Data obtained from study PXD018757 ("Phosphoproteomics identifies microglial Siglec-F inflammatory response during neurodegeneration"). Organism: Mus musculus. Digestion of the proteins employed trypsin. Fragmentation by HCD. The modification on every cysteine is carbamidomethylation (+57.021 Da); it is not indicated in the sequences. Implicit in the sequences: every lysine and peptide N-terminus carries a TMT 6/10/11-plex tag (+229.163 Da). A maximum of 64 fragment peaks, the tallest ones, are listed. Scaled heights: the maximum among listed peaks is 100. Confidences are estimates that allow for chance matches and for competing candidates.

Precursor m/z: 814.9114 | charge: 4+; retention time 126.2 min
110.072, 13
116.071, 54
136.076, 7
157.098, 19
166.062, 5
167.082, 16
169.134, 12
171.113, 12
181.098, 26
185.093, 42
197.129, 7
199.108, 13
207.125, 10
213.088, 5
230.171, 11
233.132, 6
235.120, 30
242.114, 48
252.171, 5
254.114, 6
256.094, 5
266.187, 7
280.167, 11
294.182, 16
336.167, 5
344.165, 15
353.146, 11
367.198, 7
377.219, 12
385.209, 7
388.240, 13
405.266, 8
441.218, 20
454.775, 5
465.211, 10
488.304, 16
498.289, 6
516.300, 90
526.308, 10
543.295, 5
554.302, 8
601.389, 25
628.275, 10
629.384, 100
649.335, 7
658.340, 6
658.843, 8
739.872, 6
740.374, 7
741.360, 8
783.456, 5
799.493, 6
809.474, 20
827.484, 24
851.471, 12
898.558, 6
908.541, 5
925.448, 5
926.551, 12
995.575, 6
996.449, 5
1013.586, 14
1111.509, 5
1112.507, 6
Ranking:
* GTQLPTVSPSPPVM[Oxidation]IPTVPHTEYIEGS[Phospho]P	50%
* GTQLPTVSPS[Phospho]PPVM[Oxidation]IPTVPHTEYIEGSP	35%
Peaks accounted for for the first candidate: {"116.07": "y(1) +P", "388.24": "b(2) +GT", "516.30": "b(3) +Q", "629.38": "b(4) +L", "827.48": "b(6) +PT", "926.55": "b(7) +V", "1013.59": "b(8) +S", "185.09": "y(2)-H3PO4", "242.11": "y(3)-H3PO4", "1111.51": "y(10)-H3PO4", "498.29": "b(3)-H2O", "809.47": "b(6)-H2O", "908.54": "b(7)-H2O", "995.58": "b(8)-H2O", "488.30": "a(3)", "601.39": "a(4)", "799.49": "a(6)", "898.56": "a(7)", "169.13": "int. PV-CO", "171.11": "int. PT-CO", "181.10": "int. PT-H2O", "197.13": "int. PV", "199.11": "int. PT", "207.13": "int. PH-CO", "235.12": "int. PH", "294.18": "int. PPV", "336.17": "int. PHT", "344.17": "int. PVM[Oxidation]", "385.21": "int. PTVS", "441.22": "int. PPVM[Oxidation]", "465.21": "int. PHTE", "554.30": "int. PPVM[Oxidation]I", "628.28": "int. PHTEY", "741.36": "int. PHTEYI", "110.07": "imm H", "136.08": "imm Y", "230.17": "intact tag", "1112.51": "y(10)-H3PO4 M+1"}